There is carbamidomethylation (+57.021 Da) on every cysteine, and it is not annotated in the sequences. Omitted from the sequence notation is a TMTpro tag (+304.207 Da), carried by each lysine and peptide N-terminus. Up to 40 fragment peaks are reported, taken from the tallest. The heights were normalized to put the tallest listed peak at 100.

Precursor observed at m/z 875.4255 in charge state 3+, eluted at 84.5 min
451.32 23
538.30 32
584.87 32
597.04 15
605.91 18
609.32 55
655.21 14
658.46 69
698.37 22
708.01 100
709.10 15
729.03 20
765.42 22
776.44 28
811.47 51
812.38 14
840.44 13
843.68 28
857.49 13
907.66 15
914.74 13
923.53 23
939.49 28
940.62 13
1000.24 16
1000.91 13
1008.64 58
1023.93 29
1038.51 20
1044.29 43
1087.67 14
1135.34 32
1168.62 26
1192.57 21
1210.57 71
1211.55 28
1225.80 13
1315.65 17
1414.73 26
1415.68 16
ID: DFMIQGGDFVN(+0.98)GDGTGVASIYR
Confidence in the match: very likely
Other contenders: none found
Mods: deamidation on N11; Molecular formula: C109[13C]7H175N27[15N]2O38S; Theoretical neutral mass: 2623.2549 Da; Precursor mass error: -0.1 ppm; Share of listed intensity explained: 86%; Protein: Peptidyl-prolyl cis-trans isomerase H (PPIH, O43447); Position in protein: 71-92; Protein's organism: Homo sapiens; Measured neutral mass: 2623.255 Da; Order taken from the database: D1-M3, G6-D8, N11-G12, G14-T15, G16-V17, I20-Y21
Matched peaks: 708.01: b10^2, 1210.57: y12, 658.46: b9^2, 1008.64: b17^2, 609.32: y5, 811.47: b4, 1044.29: b18^2, 584.87: b8^2, 538.30: y4, 1135.34: b20-H2O^2, 939.49: b5, 843.68: y17^2, 1211.55: y12 isotope, 1414.73: b10, 1168.62: b8, 923.53: y9, 451.32: y3, 765.42: y7, 698.37: b3, 1192.57: y12-H2O, 729.03: y14^2, 1038.51: y10, 605.91: y12^2, 1315.65: b9, 1415.68: b10 isotope, 907.66: y18^2, 812.38: b4 isotope, 655.21: y13^2, 1087.67: b19^2, 940.62: b5 isotope, 1225.80: b21^2

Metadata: The sample was prepared from Homo sapiens. Conditions of this sample: material: retina (macular punch inferior to fovea); mixed in multiplex: post-mortem interval 12 h and 18 h, 7 donors; fraction: high pH fraction 23% acetonitrile. The peptides come from proteins digested with trypsin. The peptide ions were fragmented by CID; the mass spectrometer was Orbitrap Eclipse. The fragment scans are low resolution (about ±0.5 m/z).